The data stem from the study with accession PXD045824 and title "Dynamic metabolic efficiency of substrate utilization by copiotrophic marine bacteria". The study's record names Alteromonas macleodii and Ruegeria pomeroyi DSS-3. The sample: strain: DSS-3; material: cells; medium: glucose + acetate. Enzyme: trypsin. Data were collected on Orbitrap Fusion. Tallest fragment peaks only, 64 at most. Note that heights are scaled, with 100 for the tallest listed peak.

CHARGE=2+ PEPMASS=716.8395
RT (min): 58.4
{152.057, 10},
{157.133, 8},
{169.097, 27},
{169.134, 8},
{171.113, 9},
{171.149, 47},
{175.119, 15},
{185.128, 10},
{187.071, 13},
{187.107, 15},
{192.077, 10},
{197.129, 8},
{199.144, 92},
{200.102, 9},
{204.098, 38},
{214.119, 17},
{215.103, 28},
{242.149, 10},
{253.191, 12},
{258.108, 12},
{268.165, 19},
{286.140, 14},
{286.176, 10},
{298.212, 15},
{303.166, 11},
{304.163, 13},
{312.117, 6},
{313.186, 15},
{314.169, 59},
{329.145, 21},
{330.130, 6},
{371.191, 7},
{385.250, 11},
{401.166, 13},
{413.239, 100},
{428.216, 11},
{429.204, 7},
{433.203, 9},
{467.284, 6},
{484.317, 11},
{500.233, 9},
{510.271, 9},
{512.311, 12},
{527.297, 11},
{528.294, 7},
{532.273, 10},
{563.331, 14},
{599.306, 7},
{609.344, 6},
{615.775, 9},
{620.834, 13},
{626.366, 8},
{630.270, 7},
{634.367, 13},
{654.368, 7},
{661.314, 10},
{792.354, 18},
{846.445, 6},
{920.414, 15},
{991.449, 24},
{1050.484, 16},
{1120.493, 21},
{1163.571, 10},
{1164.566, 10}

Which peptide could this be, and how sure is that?
LAQEAQMEVEER
Assignment confidence: confident, 99%

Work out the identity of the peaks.
m/z 175.119: y1
m/z 304.163: y2
m/z 433.203: y3
m/z 532.273: y4
m/z 661.314: y5
m/z 792.354: y6
m/z 920.414: y7
m/z 991.449: y8
m/z 1120.493: y9
m/z 185.128: b2
m/z 313.186: b3
m/z 615.775: y10-H2O++
m/z 157.133: a2